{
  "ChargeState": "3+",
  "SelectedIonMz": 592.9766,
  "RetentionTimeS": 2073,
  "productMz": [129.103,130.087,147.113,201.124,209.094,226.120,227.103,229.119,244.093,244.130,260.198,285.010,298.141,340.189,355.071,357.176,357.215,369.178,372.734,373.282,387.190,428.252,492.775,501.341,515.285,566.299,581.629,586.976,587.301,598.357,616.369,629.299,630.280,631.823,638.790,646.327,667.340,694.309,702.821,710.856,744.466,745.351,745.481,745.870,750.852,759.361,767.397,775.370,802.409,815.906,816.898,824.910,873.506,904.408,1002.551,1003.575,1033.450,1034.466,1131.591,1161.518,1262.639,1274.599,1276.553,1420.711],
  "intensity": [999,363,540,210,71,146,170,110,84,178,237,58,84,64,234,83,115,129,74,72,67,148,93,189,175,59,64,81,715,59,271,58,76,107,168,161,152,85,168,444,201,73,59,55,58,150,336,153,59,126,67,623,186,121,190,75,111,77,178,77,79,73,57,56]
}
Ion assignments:
y1	147.113
y2	260.198
y3	373.282
y4	501.341
y5	616.369
y6	744.466
y6²⁺	372.734
y7	873.506
y8	1002.551
y9	1131.591
y9²⁺	566.299
y10	1262.639
y10²⁺	631.823
y11²⁺	667.340
y12	1420.711
y12²⁺	710.856
y13²⁺	767.397
y14²⁺	824.910
b2	244.130
b3	357.215
b5	515.285
b6	646.327
b7	775.370
b8	904.408
b9	1033.450
b11²⁺	638.790
b12²⁺	702.821
b13²⁺	759.361
b14²⁺	815.906
y1-H2O	129.103
y1-NH3	130.087
y5-H2O	598.357
y7-H2O²⁺	428.252
y8-H2O²⁺	492.775
b2-H2O	226.120
b2-NH3	227.103
b3-NH3	340.189
b6-NH3	629.299
b11-NH3²⁺	630.280
b12-NH3²⁺	694.309
b13-NH3²⁺	750.852
parent-H2O³⁺	586.976
parent-NH3³⁺	587.301
internal IS	201.124
internal DI	229.119
internal DQ	244.093
internal DQL	357.176
internal EEK-H2O	369.178
internal EEK	387.190
Sequences that fit: {"KDISAMEEEKDQLIK": "99%"}
Formula: C75H129N19O28S
Calculated mass: 1775.8975 Da
Precursor mass error: +5.9 ppm
Backbone bonds with an ion: 14 of 14
Protein: Intraflagellar transport protein 81 homolog (IFT81, Q8WYA0)
Order taken from the database: none

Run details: Source species: Homo sapiens. The proteins underwent trypsin digestion. For these spectra the fragmentation method was HCD.